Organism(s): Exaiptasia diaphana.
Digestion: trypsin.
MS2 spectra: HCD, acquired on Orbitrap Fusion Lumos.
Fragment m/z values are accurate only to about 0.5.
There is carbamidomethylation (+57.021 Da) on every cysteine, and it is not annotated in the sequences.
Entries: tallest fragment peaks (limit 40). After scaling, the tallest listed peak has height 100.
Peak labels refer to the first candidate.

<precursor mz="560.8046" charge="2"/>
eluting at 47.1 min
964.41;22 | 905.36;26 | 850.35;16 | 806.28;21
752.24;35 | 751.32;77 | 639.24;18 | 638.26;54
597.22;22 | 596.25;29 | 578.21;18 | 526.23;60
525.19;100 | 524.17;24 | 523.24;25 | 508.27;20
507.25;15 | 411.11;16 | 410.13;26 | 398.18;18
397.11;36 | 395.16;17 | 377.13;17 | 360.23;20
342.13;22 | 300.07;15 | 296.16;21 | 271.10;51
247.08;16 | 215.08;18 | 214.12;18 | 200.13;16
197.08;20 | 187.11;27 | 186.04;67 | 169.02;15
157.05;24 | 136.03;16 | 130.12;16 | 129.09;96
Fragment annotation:
a2 129.09
y7 751.32
y2-18 186.04
y6 638.26
b3 271.10
y7 isotope 752.24
b2 157.05
a4 or y4-18 342.13
y9 964.41
y4 360.23
y6 isotope 639.24
y8 850.35
imm Y 136.03
Best hit: GVNVIYDGVGK
Estimated confidence: 99%
Mods: none
Calculated mass: 1119.5924 Da
Share of listed intensity explained: 44%
Bonds covered: 5 of 10
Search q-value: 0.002
Protein: Enoyl reductase (ER) domain-containing protein (A0A913XCW5)
Residues: 238-248
Taxon: Exaiptasia diaphana
Observed mass: 1119.595 Da